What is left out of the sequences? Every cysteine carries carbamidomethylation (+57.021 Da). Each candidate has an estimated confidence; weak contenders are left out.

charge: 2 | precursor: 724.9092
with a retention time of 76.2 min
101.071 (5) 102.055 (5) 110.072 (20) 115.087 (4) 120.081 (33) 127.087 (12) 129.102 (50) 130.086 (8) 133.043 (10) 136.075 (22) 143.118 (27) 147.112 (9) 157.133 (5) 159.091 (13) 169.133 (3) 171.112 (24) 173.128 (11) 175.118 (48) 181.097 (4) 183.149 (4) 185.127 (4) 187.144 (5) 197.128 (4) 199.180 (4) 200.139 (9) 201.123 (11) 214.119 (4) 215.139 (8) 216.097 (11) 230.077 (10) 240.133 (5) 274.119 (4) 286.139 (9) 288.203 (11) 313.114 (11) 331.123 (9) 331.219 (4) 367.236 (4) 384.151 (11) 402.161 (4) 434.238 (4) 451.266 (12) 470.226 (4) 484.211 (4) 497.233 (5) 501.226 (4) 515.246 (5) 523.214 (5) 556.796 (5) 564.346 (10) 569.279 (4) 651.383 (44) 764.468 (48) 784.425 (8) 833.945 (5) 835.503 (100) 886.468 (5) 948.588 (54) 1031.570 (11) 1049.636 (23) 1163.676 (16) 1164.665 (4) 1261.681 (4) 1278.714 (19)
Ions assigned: y1 = 175.118; y2 = 288.203; y3 = 451.266; y4 = 564.346; y5 = 651.383; y6 = 764.468; y7 = 835.503; y8 = 948.588; y9 = 1049.636; y10 = 1163.676; y11 = 1278.714; b2 = 171.112; b3 = 286.139; b5 = 501.226; y3-NH3 = 434.238; y11-NH3 = 1261.681; a2 = 143.118; int. LA-CO = 157.133; int. LS-CO = 173.128; int. LA = 185.127; int. TL-CO = 187.144; int. TL-H2O = 197.128; int. LS = 201.123; int. TL = 215.139; int. NT = 216.097; int. DN = 230.077; int. DNT-H2O = 313.114; int. DNT = 331.123; int. ADNT = 402.161; immonium Y = 136.075
Ranking:
#1 VADNTLALSIYLR [0.99]
Modified residues: none
Molecular formula: C65H109N17O20
Theoretical neutral mass: 1447.8035 Da
Share of listed intensity explained: 67%
Bonds covered: 11 of 12
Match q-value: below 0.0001
Species: Dreissena polymorpha
Neutral mass: 1447.804 Da
Stretches of unproven order: V1-A2

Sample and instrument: Origin (species): Dreissena polymorpha. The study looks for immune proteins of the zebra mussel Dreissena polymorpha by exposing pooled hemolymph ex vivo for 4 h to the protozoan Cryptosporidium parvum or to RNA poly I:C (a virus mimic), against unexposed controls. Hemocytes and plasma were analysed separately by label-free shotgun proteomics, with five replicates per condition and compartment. Hemolymph centrifuged into hemocytes (Tri-reagent extraction) and plasma (acetone precipitation); short SDS-PAGE migration, single band, trypsin digestion; nanoLC C18 90 min gradient, Q Exactive HF data-dependent Top20, spectral counting. Enzymatic digestion was performed using trypsin. Measurements were performed with Q Exactive HF as the instrument.